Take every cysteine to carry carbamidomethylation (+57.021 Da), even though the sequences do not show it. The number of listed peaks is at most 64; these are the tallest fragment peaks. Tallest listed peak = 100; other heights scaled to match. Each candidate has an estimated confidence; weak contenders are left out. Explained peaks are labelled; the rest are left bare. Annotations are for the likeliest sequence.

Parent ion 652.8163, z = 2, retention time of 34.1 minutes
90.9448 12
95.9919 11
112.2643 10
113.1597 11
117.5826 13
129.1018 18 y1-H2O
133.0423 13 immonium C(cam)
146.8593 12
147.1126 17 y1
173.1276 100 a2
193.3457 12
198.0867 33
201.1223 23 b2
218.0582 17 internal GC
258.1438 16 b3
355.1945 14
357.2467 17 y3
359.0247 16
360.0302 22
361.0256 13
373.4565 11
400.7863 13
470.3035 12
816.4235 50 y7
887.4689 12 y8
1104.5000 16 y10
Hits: {"SLGCAPCTTPIK": "99%"}
Mods: only the fixed ones
Precursor mass error: -6.4 ppm
Explained intensity: 58%
Cleavages seen: 6 of 11
Protein match: Sulfate adenylyltransferase subunit 2 (cysD, A0A0K2G762)
Position in protein: 213-224
Taxon: Nitrospira moscoviensis
Observed mass: 1303.618 Da

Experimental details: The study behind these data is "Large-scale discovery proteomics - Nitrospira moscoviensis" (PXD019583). The analysed material came from Nitrospira moscoviensis. Sample details: run type: fraction series; strain: M-1; genome: NZ_CP011801.1; material: cells; medium: NOB mineral salts medium with nitrite; setting: membrane bioreactor, steady state; extract: soluble protein fraction, high pH reversed-phase fractionated; fraction: high pH fraction 5. The enzyme used for digestion was trypsin. Tandem mass spectra were obtained on Q Exactive.